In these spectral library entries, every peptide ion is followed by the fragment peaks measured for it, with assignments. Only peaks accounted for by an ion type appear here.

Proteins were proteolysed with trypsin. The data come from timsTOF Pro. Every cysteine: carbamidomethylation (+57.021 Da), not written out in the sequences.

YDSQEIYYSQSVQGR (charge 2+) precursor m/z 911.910
'279.09','111' b2;
'345.14','55' int(SQE);
'360.20','83' y3;
'458.22','62' int(SQEI);
'459.26','91' y4;
'460.17','152' int(DSQE);
'476.17','92' b4-H2O;
'494.19','138' b4;
'546.30','260' y5;
'595.23','67' a5;
'605.22','120' b5-H2O;
'606.20','64' b5-NH3;
'623.23','382' b5;
'674.36','223' y6;
'708.32','192' a6;
'718.30','99' b6-H2O;
'736.31','349' b6;
'761.39','677' y7;
'899.37','160' b7;
'924.45','548' y8;
'1087.51','1000' y9;
'1131.46','60' b9-H2O;
'1200.60','172' y10;
'1329.64','76' y11
How sure: 99%